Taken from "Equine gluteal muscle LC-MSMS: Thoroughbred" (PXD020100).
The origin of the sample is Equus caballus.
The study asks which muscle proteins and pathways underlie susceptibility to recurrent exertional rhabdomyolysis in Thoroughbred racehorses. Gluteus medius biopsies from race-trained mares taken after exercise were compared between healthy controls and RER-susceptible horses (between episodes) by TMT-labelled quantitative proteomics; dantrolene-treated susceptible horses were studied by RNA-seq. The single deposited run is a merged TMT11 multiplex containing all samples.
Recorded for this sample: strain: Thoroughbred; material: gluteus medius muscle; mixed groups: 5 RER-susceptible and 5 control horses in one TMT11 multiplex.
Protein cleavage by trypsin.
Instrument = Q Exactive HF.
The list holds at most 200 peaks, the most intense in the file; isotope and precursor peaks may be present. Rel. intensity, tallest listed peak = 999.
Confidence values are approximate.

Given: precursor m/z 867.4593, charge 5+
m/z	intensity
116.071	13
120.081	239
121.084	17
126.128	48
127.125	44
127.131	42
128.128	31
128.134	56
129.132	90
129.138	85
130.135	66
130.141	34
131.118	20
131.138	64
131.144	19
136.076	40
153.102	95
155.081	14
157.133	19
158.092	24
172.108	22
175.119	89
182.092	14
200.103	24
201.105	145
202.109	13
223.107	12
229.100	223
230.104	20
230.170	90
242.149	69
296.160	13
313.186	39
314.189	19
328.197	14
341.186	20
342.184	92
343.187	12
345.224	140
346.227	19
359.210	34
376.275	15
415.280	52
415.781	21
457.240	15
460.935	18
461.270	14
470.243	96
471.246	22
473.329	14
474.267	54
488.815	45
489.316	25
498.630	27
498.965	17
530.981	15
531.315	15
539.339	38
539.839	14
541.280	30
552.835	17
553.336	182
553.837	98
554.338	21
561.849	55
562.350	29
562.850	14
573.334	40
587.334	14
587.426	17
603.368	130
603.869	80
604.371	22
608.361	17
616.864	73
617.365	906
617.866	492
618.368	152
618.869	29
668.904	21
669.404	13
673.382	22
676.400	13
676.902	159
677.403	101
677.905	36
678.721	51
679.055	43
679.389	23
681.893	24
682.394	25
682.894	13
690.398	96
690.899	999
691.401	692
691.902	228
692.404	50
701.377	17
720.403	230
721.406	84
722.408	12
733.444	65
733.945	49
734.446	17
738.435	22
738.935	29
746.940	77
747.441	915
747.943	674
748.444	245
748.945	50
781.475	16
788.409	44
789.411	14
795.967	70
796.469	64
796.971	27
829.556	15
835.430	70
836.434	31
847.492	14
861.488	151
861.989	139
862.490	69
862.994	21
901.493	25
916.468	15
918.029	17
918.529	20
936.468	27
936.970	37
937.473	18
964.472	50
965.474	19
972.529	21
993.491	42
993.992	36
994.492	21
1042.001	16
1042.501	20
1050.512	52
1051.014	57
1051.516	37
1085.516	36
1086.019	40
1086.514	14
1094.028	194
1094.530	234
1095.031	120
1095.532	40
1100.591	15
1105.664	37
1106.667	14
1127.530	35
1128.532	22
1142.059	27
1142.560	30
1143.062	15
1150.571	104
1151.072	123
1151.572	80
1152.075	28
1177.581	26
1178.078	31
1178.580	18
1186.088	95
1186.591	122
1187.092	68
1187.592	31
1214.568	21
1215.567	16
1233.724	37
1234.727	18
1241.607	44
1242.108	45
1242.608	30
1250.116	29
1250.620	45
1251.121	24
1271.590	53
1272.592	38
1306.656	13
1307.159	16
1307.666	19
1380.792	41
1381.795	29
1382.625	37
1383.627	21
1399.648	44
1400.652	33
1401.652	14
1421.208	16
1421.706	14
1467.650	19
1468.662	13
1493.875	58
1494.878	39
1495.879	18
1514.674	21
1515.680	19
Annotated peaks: 175.12: y1 | 345.22: y3 | 474.27: y4 | 573.33: y5 | 720.40: y6 | 835.43: y7 | 964.47: y8 | 1127.53: y9 | 1214.57: y10 | 1271.59: y11 | 1399.65: y12 | 1514.67: y13 | 936.47: y14^2 | 993.49: y15^2 | 1050.51: y16^2 | 1094.03: y17^2 | 1150.57: y18^2 | 1186.09: y19^2 | 1250.12: y20^2 | 1306.66: y21^2 | 587.43: b1 | 829.56: b3 | 415.28: b3^2 | 488.82: b4^2 | 1105.66: b5 | 553.34: b5^2 | 1233.72: b6 | 617.37: b6^2 | 1380.79: b7 | 690.90: b7^2 | 1493.88: b8 | 747.44: b8^2 | 795.97: b9^2 | 861.49: b10^2 | 918.03: b11^2 | 158.09: y1-NH3 | 328.20: y3-NH3 | 457.24: y4-NH3 | 1382.63: y12-NH3 | 1042.00: y16-NH3^2 | 1085.52: y17-NH3^2 | 1142.06: y18-NH3^2 | 1177.58: y19-NH3^2 | 1241.61: y20-NH3^2 | 608.36: b6-H2O^2 | 681.89: b7-H2O^2 | 738.44: b8-H2O^2 | 738.94: b8-NH3^2 | 172.11: internal-QA-CO | 200.10: internal-QA | 201.11: internal-PM-CO | 229.10: internal-PM | 242.15: internal-LQ | 313.19: internal-LQA | 342.18: internal-LPM | 470.24: internal-PMLQ | 541.28: internal-PMLQA | 587.33: internal-NK(tmt)D | 673.38: internal-SNNK(tmt) | 701.38: internal-NNK(tmt)D | 120.08: Imm-F | 136.08: Imm-Y | 230.17: tag ion | 126.13: tag reporter | 127.13: tag reporter | 127.13: tag reporter | 128.13: tag reporter | 128.13: tag reporter | 129.13: tag reporter | 129.14: tag reporter | 130.14: tag reporter | 130.14: tag reporter | 131.14: tag reporter | 131.14: tag reporter | 121.08: Imm-F+i | 202.11: internal-PM-CO+i | 230.10: internal-PM+i | 343.19: internal-LPM+i | 346.23: y3+i | 415.78: b3^2+i | 471.25: internal-PMLQ+i | 489.32: b4^2+i | 553.84: b5^2+i | 554.34: b5^2+2i | 617.87: b6^2+i | 618.37: b6^2+2i | 618.87: b6^2+3i | 682.39: b7-H2O^2+i | 682.89: b7-H2O^2+2i | 691.40: b7^2+i | 691.90: b7^2+2i | 692.40: b7^2+3i | 721.41: y6+i | 722.41: y6+2i | 747.94: b8^2+i | 748.44: b8^2+2i | 748.95: b8^2+3i | 796.47: b9^2+i | 796.97: b9^2+2i | 836.43: y7+i | 861.99: b10^2+i | 862.49: b10^2+2i | 862.99: b10^2+3i | 918.53: b11^2+i | 936.97: y14^2+i | 937.47: y14^2+2i | 965.47: y8+i | 993.99: y15^2+i | 994.49: y15^2+2i | 1042.50: y16-NH3^2+i | 1051.01: y16^2+i | 1051.52: y16^2+2i | 1086.02: y17-NH3^2+i | 1086.51: y17-NH3^2+2i | 1094.53: y17^2+i | 1095.03: y17^2+2i | 1095.53: y17^2+3i | 1106.67: b5+i | 1128.53: y9+i | 1142.56: y18-NH3^2+i | 1143.06: y18-NH3^2+2i | 1151.07: y18^2+i | 1151.57: y18^2+2i | 1152.08: y18^2+3i | 1178.08: y19-NH3^2+i | 1178.58: y19-NH3^2+2i | 1186.59: y19^2+i | 1187.09: y19^2+2i | 1187.59: y19^2+3i | 1215.57: y10+i | 1234.73: b6+i | 1242.11: y20-NH3^2+i | 1242.61: y20-NH3^2+2i | 1250.62: y20^2+i | 1251.12: y20^2+2i | 1272.59: y11+i | 1307.16: y21^2+i | 1307.67: y21^2+2i | 1381.80: b7+i | 1383.63: y12-NH3+i | 1400.65: y12+i | 1401.65: y12+2i | 1494.88: b8+i | 1495.88: b8+2i | 1515.68: y13+i
Suggested sequence: (tmt)-K(tmt)IEFEQFLPMLQAISNNK(tmt)DQGSYEDFVEGLR
Confidence: very strong, 99%
Not ruled out: none close
Modifications: a TMT 6/10/11-plex tag on the N-terminus, a TMT 6/10/11-plex tag on K1 and a TMT 6/10/11-plex tag on K18 | Calculated mass: 4332.2709 Da | Mass error: -2.5 ppm | Bond coverage: 28 of 30 | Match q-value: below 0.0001 | From protein: Myosin light chain 1/3, skeletal muscle isoform (MYL1, F7AX54) | Location: 107-137 | Taxon: Equus caballus | Observed mass: 4332.260 Da | Order taken from the database: I2-E3, G29-L30